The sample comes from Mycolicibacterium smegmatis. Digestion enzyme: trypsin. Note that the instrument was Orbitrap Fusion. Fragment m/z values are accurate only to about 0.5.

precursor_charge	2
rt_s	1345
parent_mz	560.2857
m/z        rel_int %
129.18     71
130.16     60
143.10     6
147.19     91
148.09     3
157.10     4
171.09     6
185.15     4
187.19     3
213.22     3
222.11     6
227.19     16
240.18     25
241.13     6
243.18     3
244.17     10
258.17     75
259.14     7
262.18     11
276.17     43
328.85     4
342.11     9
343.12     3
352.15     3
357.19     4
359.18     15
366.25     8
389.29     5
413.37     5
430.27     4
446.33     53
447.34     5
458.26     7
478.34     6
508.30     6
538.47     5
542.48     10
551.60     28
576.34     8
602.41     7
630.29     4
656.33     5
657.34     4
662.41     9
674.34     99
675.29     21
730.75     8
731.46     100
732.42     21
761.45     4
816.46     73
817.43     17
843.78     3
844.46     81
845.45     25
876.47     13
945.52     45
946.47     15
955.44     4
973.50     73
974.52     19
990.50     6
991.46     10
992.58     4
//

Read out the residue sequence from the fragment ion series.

With m/z 560.2857 and charge 2+, the precursor has a neutral mass of 1118.557 Da.

Reading the y ions from the C-terminus, with water plus a proton (19.018) as the start:
y1 147.19: +128.17 = K/Q
y2 276.17: +128.98 = E
y3 389.29: +113.12 = L/I
y4 446.33: +57.04 = G
y6 662.41: +216.08 = a gap that could be D + T, or E + S
y7 761.45: +99.04 = V
y8 876.47: +115.02 = D
Between the last y ion and the whole peptide (MH+): 243.09 = a gap that could be D + K/Q, or E + N, or G + W, or R + S

The b series is read from the N-terminus and starts from a proton (1.007):
b2 244.17: +243.16 = a gap that could be D + K/Q, or E + N, or G + W, or R + S
b3 359.18: +115.01 = D
b4 458.26: +99.08 = V
b6 674.34: +216.08 = a gap that could be D + T, or E + S
b7 731.46: +57.12 = G
b8 844.46: +113.00 = L/I
b9 973.50: +129.04 = E
Delta (MH+ - H2O - last b): 128.05 = K/Q

That gives (243.16 Da)DV(216.08 Da)GLE(K/Q); these steps do not settle the rest. Leu and Ile weigh the same, so both are written L.

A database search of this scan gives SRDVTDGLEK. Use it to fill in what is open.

SR weighs 243.133, for the gap of 243.16.
TD weighs 216.075, for the gap of 216.08.
Peptide mass: 1118.557 Da (calculated).

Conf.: confident, 99%
Peak assignments: 147.19 y1 +K, 276.17 y2 +E, 389.29 y3 +L, 446.33 y4 +G, 662.41 y6 +TD, 761.45 y7 +V, 876.47 y8 +D, 244.17 b2 +SR, 359.18 b3 +D, 458.26 b4 +V, 674.34 b6 +TD, 731.46 b7 +G, 844.46 b8 +L, 973.50 b9 +E, 129.18 y1-H2O, 258.17 y2-H2O, 227.19 b2-NH3, 342.11 b3-NH3, 656.33 b6-H2O, 955.44 b9-H2O, 430.27 a4, 551.60 precursor-H2O^2, 447.34 y4 isotope, 675.29 b6 isotope, 732.42 b7 isotope, 845.45 b8 isotope, 974.52 b9 isotope